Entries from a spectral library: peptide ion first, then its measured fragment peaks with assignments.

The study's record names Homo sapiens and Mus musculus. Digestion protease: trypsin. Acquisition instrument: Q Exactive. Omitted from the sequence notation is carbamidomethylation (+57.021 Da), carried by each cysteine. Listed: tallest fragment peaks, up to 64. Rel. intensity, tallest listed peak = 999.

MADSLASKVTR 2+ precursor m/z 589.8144
84.045 (I=208)
84.081 (I=500) imm. K-NH3
86.097 (I=489) imm. L/I
90.859 (I=129)
102.056 (I=142)
104.053 (I=212) imm. M
110.071 (I=547)
112.087 (I=122) imm. R-NH3
120.081 (I=135)
129.102 (I=999)
130.086 (I=159)
136.076 (I=173)
147.112 (I=323)
167.834 (I=121)
175.090 (I=396) a2
175.119 (I=375) y1
187.143 (I=218)
203.084 (I=188) b2
209.140 (I=224)
210.025 (I=225)
215.138 (I=149)
237.135 (I=224)
244.165 (I=917)
264.031 (I=143)
271.003 (I=131)
274.102 (I=138) internal ADS
318.110 (I=153) b3
327.679 (I=112)
331.047 (I=398)
359.169 (I=206)
362.012 (I=151)
379.039 (I=199)
380.693 (I=118)
397.233 (I=175)
431.259 (I=176) y8²⁺
445.315 (I=147)
488.768 (I=195) y9²⁺
494.265 (I=131)
524.291 (I=151) y10²⁺
544.608 (I=497)
545.286 (I=277)
546.298 (I=197)
572.300 (I=203)
573.284 (I=141)
580.800 (I=131) precursor-H2O²⁺
661.394 (I=433) y6
683.258 (I=137)
822.445 (I=169)
861.514 (I=194) y8
934.521 (I=193)
976.524 (I=195) y9
987.257 (I=147)
1198.505 (I=152)
Certainty: near certain